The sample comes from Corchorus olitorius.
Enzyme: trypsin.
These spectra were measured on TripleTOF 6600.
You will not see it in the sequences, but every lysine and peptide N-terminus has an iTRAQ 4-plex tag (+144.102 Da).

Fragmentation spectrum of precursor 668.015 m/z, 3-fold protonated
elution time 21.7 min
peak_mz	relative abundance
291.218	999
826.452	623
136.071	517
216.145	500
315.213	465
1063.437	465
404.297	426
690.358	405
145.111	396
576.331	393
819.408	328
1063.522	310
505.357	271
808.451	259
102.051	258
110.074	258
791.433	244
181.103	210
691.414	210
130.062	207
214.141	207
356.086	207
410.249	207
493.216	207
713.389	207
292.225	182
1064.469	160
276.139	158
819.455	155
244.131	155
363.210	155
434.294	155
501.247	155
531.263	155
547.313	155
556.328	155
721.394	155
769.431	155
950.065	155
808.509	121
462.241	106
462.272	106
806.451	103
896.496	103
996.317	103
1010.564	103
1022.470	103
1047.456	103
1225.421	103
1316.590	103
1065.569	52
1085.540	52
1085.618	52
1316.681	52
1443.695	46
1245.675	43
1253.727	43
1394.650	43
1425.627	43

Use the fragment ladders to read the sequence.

Given a precursor m/z of 668.015 and a charge of 3+, the neutral mass equals 2001.023 Da.

y ions in order from the C-terminus, measured from water plus a proton (19.018):
y1 291.218: +272.200 = K(+144.10)
y2 404.297: +113.079 = L/I
y3 505.357: +101.060 = T
Step from the last y ion to MH+: 1496.67 = an unassigned stretch

b ladder, starting at 1.007 for a proton, read from the N-terminus:
b1 216.145: +215.138 = A with the terminal +144.10
b2 315.213: +99.068 = V
b3 462.272: +147.059 = F
b4 576.331: +114.059 = N
b5 690.358: +114.027 = N
b6 819.408: +129.050 = E

The complement of y 505.357 lies 678.27 from b 819.408: an unassigned stretch

Putting the steps together: AVFNNE(678.27 Da)TLK. This is not a full sequence. L stands for leucine or isoleucine, which have the same mass.

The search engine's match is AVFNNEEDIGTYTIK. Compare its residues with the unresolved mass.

- EDIGTY: calculated 678.286, observed 678.27
Its calculated mass is 2001.030 Da, and the precursor gives 2001.023.

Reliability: very strong
Identified fragments:
mz,ion
291.218,y1
404.297,y2
505.357,y3
769.431,y5
826.452,y6
216.145,b1
315.213,b2
462.272,b3
576.331,b4
690.358,b5
819.408,b6
1063.522,b8
808.451,y6-H2O
1316.590,b11-H2O
434.294,a3
102.051,imm(E)
145.111,intact tag
292.225,y1 13C